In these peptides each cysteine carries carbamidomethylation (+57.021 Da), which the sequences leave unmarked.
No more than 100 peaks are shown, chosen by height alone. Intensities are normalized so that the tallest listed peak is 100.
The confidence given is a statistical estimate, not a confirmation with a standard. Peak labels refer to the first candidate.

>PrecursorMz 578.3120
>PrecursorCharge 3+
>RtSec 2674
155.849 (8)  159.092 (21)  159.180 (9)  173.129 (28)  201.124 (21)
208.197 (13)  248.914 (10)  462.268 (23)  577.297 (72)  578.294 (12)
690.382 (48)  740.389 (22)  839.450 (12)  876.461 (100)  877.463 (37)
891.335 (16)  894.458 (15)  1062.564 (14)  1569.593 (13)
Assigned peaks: immonium W 159.092 | a2 173.129 | b2 201.124 | y4 462.268 | y6 690.382 | y7 876.461 | y7 isotope 877.463 | y9 1062.564
First choice: SLATLGQSVWLDSISR (probable)
Molecular formula: C76H125N21O25
Calculated monoisotopic mass: 1731.9155 Da
Precursor mass error: -0.8 ppm
Share of listed intensity explained: 59%
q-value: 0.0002
Protein match: Transaldolase (tal, A0A0D8FYC5)
Protein positions: 6-21
Species: Ferrimicrobium acidiphilum
Neutral mass: 1731.914 Da
Order not shown by the fragments: S1-L2, A3-Q7, S8-V9, L11-D12, S13-R16

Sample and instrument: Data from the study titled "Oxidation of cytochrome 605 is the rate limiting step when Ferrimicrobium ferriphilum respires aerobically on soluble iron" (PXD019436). The biological material was derived from Ferrimicrobium acidiphilum DSM 19497. Digest: trypsin. Fragment spectra were generated by HCD and measured on Orbitrap Fusion.